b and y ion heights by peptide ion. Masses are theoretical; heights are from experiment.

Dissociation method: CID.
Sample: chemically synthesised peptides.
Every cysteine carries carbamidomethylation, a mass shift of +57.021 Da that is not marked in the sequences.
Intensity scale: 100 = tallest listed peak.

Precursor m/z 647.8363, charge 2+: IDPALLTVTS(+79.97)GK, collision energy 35
1066.554:10 <y10>
924.540:2 <b9>
898.465:3 <y8>
823.492:3 <b8>
785.380:13 <y7>
724.424:3 <b7>
672.296:15 <y6>
623.376:17 <b6>
591.294:8 <y11++>
571.249:4 <y5>
533.781:100 <y10++>
510.292:16 <b5>
485.254:5 <y9++>
472.180:3 <y4>
397.208:2 <b4>
371.133:4 <y3>
229.118:2 <b2>

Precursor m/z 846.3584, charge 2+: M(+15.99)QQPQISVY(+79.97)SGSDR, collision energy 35
1517.598:3 <b13>
1402.571:1 <b12>
1288.557:52 <y11>
1258.517:2 <b10>
1191.504:2 <y10>
1171.485:5 <b9>
1063.446:10 <y9>
950.362:45 <y8>
928.456:6 <b8>
863.329:7 <y7>
829.387:100 <b7>
772.841:20 <y13++>
764.261:24 <y6>
742.355:22 <b6>
708.811:5 <y12++>
644.782:5 <y11++>
629.271:6 <b5>
596.256:1 <y10++>
532.226:7 <y9++>
521.231:9 <y5>
501.213:2 <b4>
434.199:3 <y4>
432.168:2 <y7++>
404.160:21 <b3>
377.178:3 <y3>
276.101:6 <b2>

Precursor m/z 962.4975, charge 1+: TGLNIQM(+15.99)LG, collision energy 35
887.466:100 <b8>
861.450:2 <y8>
804.428:10 <y7>
774.381:29 <b7>
691.344:12 <y6>
627.346:20 <b6>
577.301:8 <y5>
499.287:10 <b5>
464.217:20 <y4>
386.203:2 <b4>

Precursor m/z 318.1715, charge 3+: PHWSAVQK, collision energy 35
678.336:1 <b6>
579.267:25 <b5>
532.309:4 <y5>
508.230:19 <b4>
445.277:55 <y4>
428.227:4 <y7++>
421.198:8 <b3>
403.701:67 <b7++>
374.240:100 <y3>
359.698:26 <y6++>
339.672:11 <b6++>
290.137:24 <b5++>
275.171:25 <y2>
266.658:15 <y5++>
254.619:42 <b4++>
235.119:31 <b2>
223.142:11 <y4++>
211.103:7 <b3++>
187.624:17 <y3++>
147.113:10 <y1>

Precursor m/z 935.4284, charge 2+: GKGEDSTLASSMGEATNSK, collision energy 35
1723.744:3 <b18>
1684.733:15 <y17>
1636.712:3 <b17>
1522.669:10 <b16>
1498.669:8 <y15>
1421.621:18 <b15>
1383.642:45 <y14>
1350.584:18 <b14>
1296.610:26 <y13>
1221.542:2 <b13>
1195.562:44 <y12>
1164.520:21 <b12>
1082.478:100 <y11>
1033.480:18 <b11>
1011.441:90 <y10>
946.448:6 <b10>
924.409:39 <y9>
906.918:10 <y18++>
862.376:18 <b18++>
859.416:45 <b9>
842.870:13 <y17++>
837.377:34 <y8>
818.860:8 <b17++>
814.359:8 <y16++>
788.378:58 <b8>
761.838:5 <b16++>
749.838:15 <y15++>
711.314:2 <b15++>
706.337:40 <y7>
692.325:8 <y14++>
675.294:18 <b7>
649.315:3 <y6>
611.274:5 <b13++>
598.285:5 <y12++>
582.764:3 <b12++>
574.247:13 <b6>
520.273:27 <y5>
517.243:3 <b11++>
506.224:3 <y10++>
487.215:29 <b5>
473.727:5 <b10++>
462.708:3 <y9++>
449.235:18 <y4>
430.211:5 <b9++>
372.188:6 <b4>
348.188:6 <y3>

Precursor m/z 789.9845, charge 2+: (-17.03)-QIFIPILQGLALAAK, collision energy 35
1432.856:1 <b14>
1361.819:2 <b13>
1290.782:3 <b12>
1177.698:2 <b11>
1106.661:1 <b10>
1094.693:100 <y11>
884.556:7 <y9>
808.497:2 <b7>
771.472:10 <y8>
734.469:3 <y14++>
695.413:4 <b6>
677.926:11 <y13++>
643.414:10 <y7>
604.392:3 <y12++>
586.392:1 <y6>
582.329:1 <b5>
547.850:34 <y11++>
485.276:24 <b4>
473.308:2 <y5>
402.271:3 <y4>
372.192:10 <b3>
289.187:2 <y3>